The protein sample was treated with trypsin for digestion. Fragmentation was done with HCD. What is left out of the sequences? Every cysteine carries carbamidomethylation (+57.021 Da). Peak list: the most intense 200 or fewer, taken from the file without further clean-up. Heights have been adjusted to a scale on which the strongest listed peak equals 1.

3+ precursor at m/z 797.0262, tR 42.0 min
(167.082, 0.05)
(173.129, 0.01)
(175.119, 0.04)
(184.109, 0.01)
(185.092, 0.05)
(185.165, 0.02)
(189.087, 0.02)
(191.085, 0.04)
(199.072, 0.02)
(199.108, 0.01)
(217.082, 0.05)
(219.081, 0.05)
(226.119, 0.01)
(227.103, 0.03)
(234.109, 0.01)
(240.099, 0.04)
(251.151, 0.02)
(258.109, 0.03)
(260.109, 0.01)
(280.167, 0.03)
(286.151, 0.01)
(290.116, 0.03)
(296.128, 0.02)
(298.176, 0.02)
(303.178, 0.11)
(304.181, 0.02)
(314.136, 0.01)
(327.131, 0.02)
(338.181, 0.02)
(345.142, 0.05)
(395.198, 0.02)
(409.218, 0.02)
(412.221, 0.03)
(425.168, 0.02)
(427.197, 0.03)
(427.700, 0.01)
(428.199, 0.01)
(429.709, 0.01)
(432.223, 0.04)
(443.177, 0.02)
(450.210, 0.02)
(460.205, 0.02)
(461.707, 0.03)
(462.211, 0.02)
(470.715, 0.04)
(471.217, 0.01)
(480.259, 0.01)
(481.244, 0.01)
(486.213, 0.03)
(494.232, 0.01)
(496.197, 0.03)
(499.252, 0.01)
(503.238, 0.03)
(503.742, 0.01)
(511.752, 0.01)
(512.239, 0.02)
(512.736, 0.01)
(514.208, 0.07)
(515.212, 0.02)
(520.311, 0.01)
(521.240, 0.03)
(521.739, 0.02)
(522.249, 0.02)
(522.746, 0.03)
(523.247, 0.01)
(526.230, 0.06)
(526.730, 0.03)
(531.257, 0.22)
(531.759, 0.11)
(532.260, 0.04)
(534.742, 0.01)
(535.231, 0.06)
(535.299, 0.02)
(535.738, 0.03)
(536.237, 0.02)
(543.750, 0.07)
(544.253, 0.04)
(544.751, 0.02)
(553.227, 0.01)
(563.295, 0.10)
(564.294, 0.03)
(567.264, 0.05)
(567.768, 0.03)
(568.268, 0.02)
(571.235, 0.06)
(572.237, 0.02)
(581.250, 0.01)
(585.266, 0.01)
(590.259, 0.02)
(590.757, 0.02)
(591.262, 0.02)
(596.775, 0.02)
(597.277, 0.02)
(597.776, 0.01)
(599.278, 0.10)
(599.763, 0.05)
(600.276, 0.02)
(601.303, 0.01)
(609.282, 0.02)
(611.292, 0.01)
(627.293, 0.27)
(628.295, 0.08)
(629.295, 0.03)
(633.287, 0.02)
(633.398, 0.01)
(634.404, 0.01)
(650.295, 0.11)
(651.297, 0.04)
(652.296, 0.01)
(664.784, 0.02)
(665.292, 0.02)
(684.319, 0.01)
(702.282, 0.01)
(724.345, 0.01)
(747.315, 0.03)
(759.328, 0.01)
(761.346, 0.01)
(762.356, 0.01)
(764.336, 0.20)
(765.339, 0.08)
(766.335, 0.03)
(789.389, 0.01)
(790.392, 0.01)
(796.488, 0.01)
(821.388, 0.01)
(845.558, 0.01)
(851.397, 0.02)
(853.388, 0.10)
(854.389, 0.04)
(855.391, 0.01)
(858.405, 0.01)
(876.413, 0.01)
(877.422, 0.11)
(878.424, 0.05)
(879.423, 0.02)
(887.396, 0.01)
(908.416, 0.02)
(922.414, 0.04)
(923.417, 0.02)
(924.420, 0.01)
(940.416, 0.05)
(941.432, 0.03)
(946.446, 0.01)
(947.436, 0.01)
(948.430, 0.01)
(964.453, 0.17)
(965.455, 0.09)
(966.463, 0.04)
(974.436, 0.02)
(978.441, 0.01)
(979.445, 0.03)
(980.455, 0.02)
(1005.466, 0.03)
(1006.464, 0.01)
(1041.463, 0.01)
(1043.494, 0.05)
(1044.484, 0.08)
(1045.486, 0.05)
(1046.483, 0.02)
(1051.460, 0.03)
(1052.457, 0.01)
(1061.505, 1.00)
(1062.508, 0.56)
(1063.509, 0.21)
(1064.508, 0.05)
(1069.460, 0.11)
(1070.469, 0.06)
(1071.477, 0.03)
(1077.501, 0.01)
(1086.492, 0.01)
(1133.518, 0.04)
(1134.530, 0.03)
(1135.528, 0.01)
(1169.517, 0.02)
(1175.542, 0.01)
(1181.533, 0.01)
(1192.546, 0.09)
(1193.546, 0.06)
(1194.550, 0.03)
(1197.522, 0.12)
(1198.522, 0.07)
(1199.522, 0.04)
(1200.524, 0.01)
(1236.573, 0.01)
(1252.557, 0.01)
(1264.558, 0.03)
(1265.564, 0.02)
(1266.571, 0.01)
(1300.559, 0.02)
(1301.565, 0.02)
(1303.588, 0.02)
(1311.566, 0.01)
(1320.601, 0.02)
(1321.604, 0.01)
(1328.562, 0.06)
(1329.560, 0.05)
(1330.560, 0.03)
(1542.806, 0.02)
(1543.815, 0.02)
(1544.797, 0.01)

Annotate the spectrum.
167.082 is PS-H2O internal; 175.119 is y1; 185.092 is PS internal; 189.087 is ES-CO internal; 191.085 is a2; 199.072 is ES-H2O internal; 199.108 is PE-CO internal; 217.082 is ES internal; 219.081 is b2; 226.119 is b3-CH4SO; 227.103 is PE internal; 240.099 is EQ-H2O internal; 251.151 is HL internal; 258.109 is EQ internal; 260.109 is QM internal; 280.167 is PSL-H2O internal; 286.151 is y2-NH3; 290.116 is b3; 298.176 is PSL internal; 303.178 is y2; 304.181 is y2 M+1; 314.136 is PES internal; 327.131 is SEQ-H2O internal; 338.181 is SHL internal; 345.142 is SEQ internal; 409.218 is ASHL internal; 412.221 is PSLN internal; 427.197 is b8++; 427.700 is b8++ M+1; 428.199 is b8++ M+2; 432.223 is y3; 443.177 is PESE internal; 450.210 is b5-CH4SO; 461.707 is b9-H2O++; 462.211 is b9-H2O++ M+1; 470.715 is b9++; 471.217 is b9++ M+1; 486.213 is a5; 496.197 is b5-H2O; 499.252 is PSLNS internal; 514.208 is b5; 515.212 is b5 M+1; 522.746 is y9-NH3++; 523.247 is y9-NH3++ M+1; 526.230 is b10-H2O++; 526.730 is b10-H2O++ M+1; 531.257 is y9++; 531.759 is y9++ M+1; 532.260 is y9++ M+2; 535.231 is b10++; 535.738 is b10++ M+1; 536.237 is b10++ M+2; 563.295 is b6-CH4SO; 564.294 is b6-CH4SO M+1; 571.235 is PESEQ internal; 572.237 is PESEQ internal M+1; 590.259 is b11-H2O++; 590.757 is b11-H2O++ M+1; 591.262 is b11-H2O++ M+2; 596.775 is y10++; 597.277 is y10++ M+1; 597.776 is y10++ M+2; 609.282 is b6-H2O; 627.293 is b6; 628.295 is b6 M+1; 629.295 is b6 M+2; 650.295 is y5; 651.297 is y5 M+1; 652.296 is y5 M+2; 664.784 is b12++; 665.292 is b12++ M+1; 702.282 is PESEQM internal; 724.345 is b7; 747.315 is y6-NH3; 764.336 is y6; 765.339 is y6 M+1; 789.389 is b8-CH4SO; 790.392 is b8-CH4SO M+1; 853.388 is b8; 854.389 is b8 M+1; 855.391 is b8 M+2; 877.422 is y7; 878.424 is y7 M+1; 879.423 is y7 M+2; 922.414 is b9-H2O; 923.417 is b9-H2O M+1; 924.420 is b9-H2O M+2; 940.416 is b9; 946.446 is y8-H2O; 964.453 is y8; 965.455 is y8 M+1; 966.463 is y8 M+2; 1005.466 is b10-CH4SO; 1006.464 is b10-CH4SO M+1; 1041.463 is a10; 1043.494 is y9-H2O; 1044.484 is y9-NH3; 1045.486 is y9-NH3 M+1; 1046.483 is y9-NH3 M+2; 1051.460 is b10-H2O; 1052.457 is b10-H2O M+1; 1061.505 is y9; 1062.508 is y9 M+1; 1063.509 is y9 M+2; 1064.508 is y9 M+3; 1069.460 is b10; 1070.469 is b10 M+1; 1071.477 is b10 M+2; 1133.518 is b11-CH4SO; 1134.530 is b11-CH4SO M+1; 1135.528 is b11-CH4SO M+2; 1192.546 is y10; 1193.546 is y10 M+1; 1194.550 is y10 M+2; 1197.522 is b11; 1198.522 is b11 M+1; 1199.522 is b11 M+2; 1200.524 is b11 M+3; 1264.558 is b12-CH4SO; 1265.564 is b12-CH4SO M+1; 1266.571 is b12-CH4SO M+2; 1300.559 is a12; 1301.565 is a12 M+1; 1303.588 is y11-NH3; 1320.601 is y11; 1321.604 is y11 M+1; 1328.562 is b12; 1329.560 is b12 M+1; 1330.560 is b12 M+2

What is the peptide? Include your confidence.
M(+15.99)AASHLPESEQMPSLNSMEQR - confident

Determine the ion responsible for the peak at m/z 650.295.
For m/z 650.295, the assignment is y5: the last 5 residues (SMEQR), charge 1+.

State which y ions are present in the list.
y1, y2, y3, y5, y6, y7, y8, y9, y10 and y11.

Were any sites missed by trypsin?
The peptide contains none.

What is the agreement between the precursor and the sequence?
By calculation the m/z is 797.0242, which means an error of +2.5 ppm.